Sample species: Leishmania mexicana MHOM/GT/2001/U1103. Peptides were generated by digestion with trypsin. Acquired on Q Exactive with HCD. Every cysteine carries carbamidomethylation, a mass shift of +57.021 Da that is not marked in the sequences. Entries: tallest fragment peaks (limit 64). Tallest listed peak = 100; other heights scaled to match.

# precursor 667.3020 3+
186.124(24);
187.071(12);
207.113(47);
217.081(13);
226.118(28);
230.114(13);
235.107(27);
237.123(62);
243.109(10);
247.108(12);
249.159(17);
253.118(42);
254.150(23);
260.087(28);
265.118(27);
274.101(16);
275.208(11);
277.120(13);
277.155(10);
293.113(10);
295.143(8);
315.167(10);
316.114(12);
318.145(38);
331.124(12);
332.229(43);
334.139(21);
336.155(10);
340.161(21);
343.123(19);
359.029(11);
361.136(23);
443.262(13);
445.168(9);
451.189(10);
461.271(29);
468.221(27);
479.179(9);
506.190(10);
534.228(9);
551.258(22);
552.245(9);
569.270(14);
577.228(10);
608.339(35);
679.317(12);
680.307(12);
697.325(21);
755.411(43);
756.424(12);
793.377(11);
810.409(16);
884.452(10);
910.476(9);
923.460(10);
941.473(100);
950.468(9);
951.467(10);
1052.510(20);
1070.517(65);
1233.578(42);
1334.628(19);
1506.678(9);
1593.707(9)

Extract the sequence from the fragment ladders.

Precursor m/z = 667.3020, charge = 3+, neutral mass = 1998.884 Da.

y series, reading in from the C-terminus, initial value water plus a proton (19.018):
y2 275.208: +256.190 = a gap consistent with K + K
y3 332.229: +57.021 = G
y4 461.271: +129.042 = E
y5 608.339: +147.068 = F
y6 755.411: +147.072 = F
y7 884.452: +129.041 = E
y8 941.473: +57.021 = G
y9 1070.517: +129.044 = E
y10 1233.578: +163.061 = Y
y11 1334.628: +101.050 = T
y13 1506.678: +172.050 = a gap that may be D + G (this step gives no order)
y14 1593.707: +87.029 = S
Step from the last y ion to MH+: 406.18 = an unresolved gap

Sequence with mass gaps: [406.18]S[172.050]TYEGEFFEG[256.190].

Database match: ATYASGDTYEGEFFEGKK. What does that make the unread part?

406.18: ATYA, 406.185 by calculation
172.050: GD, 172.048 by calculation
256.190: KK, 256.190 by calculation
Total: 1998.885 Da calculated, 1998.884 Da from the precursor.

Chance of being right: 0.99
Identified fragments: 260.087 [int(SGD)], 274.101 [int(GDT)], 275.208 [y2], 315.167 [int(EGK)], 316.114 [int(EGE)], 318.145 [b3-H2O], 331.124 [int(ASGD)], 332.229 [y3], 334.139 [int(GEF)], 336.155 [b3], 361.136 [int(SGDT)], 443.262 [y4-H2O], 461.271 [y4], 479.179 [int(YEGE)], 608.339 [y5], 755.411 [y6], 884.452 [y7], 923.460 [y8-H2O], 941.473 [y8], 1052.510 [y9-H2O], 1070.517 [y9], 1233.578 [y10], 1334.628 [y11], 1506.678 [y13], 1593.707 [y14]